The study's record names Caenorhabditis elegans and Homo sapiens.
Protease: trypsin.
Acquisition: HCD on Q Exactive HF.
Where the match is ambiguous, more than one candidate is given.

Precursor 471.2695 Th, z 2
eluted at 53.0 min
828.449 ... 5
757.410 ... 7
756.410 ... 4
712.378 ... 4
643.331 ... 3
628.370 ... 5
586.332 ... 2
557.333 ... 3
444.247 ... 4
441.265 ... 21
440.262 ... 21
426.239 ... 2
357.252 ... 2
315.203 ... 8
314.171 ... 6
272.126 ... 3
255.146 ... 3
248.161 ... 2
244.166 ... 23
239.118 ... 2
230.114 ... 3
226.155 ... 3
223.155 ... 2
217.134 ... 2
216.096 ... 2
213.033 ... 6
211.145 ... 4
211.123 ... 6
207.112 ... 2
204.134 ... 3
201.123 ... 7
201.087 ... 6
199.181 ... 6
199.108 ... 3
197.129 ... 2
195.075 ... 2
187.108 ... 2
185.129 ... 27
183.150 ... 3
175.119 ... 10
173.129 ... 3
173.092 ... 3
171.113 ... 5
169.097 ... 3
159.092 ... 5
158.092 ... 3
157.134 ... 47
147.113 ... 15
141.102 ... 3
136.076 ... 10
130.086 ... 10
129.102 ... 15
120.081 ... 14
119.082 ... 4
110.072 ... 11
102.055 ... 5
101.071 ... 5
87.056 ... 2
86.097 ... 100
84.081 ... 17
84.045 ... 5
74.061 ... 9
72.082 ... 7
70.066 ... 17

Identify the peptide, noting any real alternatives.
LAEAIEAPK
Confidence in the match: 99%

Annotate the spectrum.
  147.113 y(1)
  244.166 y(2)
  315.203 y(3)
  444.247 y(4)
  557.333 y(5)
  628.370 y(6)
  757.410 y(7)
  828.449 y(8)
  185.129 b(2)
  314.171 b(3)
  129.102 y(1)-H2O
  130.086 y(1)-NH3
  226.155 y(2)-H2O
  426.239 y(4)-H2O
  157.134 a(2)
  141.102 internal-AP-CO
  169.097 internal-AP
  173.092 internal-AE-CO
  201.087 internal-AE
  272.126 internal-AEA
  70.066 immonium P
  84.045 immonium E-H2O
  84.081 immonium K-NH3
  86.097 immonium L/I
  102.055 immonium E

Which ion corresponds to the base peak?
Assignment for m/z 86.097: immonium L/I, i.e. the immonium ion of leucine or isoleucine.